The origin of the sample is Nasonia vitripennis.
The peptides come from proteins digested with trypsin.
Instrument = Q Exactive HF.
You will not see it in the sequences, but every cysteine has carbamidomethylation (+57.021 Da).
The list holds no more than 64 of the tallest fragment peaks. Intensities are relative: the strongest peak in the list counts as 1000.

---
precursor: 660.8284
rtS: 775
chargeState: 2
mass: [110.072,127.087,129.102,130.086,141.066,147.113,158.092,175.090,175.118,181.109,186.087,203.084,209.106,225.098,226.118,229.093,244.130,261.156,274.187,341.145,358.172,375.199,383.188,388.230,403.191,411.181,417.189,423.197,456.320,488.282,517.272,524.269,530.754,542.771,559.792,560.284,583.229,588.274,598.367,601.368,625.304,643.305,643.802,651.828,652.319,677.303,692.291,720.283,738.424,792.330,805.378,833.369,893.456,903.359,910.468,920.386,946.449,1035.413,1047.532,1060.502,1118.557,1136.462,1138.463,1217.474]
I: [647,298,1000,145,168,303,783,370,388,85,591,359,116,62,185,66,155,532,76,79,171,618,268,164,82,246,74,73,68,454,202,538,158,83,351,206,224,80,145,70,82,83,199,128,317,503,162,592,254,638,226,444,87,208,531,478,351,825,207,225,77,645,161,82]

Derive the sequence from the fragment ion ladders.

Precursor (2+) at m/z 660.8284: neutral mass 1319.642 Da.

y series (read from the C-terminus; start 19.018, water plus a proton):
y1 147.113: +128.095 = K
y2 261.156: +114.043 = N
y3 375.199: +114.043 = N
y4 488.282: +113.083 = L/I
y5 601.368: +113.086 = L/I
y6 738.424: +137.056 = H
y8 910.468: +172.044 = a gap (could be D + G, in either order)
y9 1047.532: +137.064 = H
y10 1118.557: +71.025 = A
Last y -> MH+ (whole peptide): 202.09 = a gap (could be A + M, or T + T, in either order)

b ladder from the N-terminus, baseline proton = 1.007:
b2 203.084: +202.077 = a gap (could be A + M, or D + S, or T + T, in either order)
b4 411.181: +208.097 = a gap (could be A + H, in either order)
b6 583.229: +172.048 = a gap (could be D + G, in either order)
b7 720.283: +137.054 = H
b8 833.369: +113.086 = L/I
b9 946.449: +113.080 = L/I
b10 1060.502: +114.053 = N
What remains between the final b ion and the whole peptide (MH+, less water)? 242.14 = a gap (could be E + L/I, or K + N, in either order)

Sequence with mass gaps: <202.077>AH<172.048>HLLNNK. L is written for L/I.

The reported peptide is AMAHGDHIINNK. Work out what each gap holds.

202.077: AM, 202.078 by calculation
172.048: GD, 172.048 by calculation
Calculated mass 1319.640 Da; observed 1319.642 Da.

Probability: 99%
Fragment annotation: 110.072 imm. H, 129.102 y1-H2O, 130.086 y1-NH3, 147.113 y1, 175.090 a2, 203.084 b2, 229.093 internal-NN, 244.130 y2-NH3, 261.156 y2, 358.172 y3-NH3, 375.199 y3, 383.188 a4, 411.181 b4, 417.189 b8++, 423.197 internal-GDHI, 488.282 y4, 524.269 y9++, 530.754 b10++, 559.792 y10++, 583.229 b6, 601.368 y5, 625.304 y11++, 651.828 p-H2O++, 652.319 p-NH3++, 692.291 a7, 720.283 b7, 738.424 y6, 805.378 a8, 833.369 b8, 893.456 y8-NH3, 910.468 y8, 946.449 b9, 1047.532 y9, 1060.502 b10, 1118.557 y10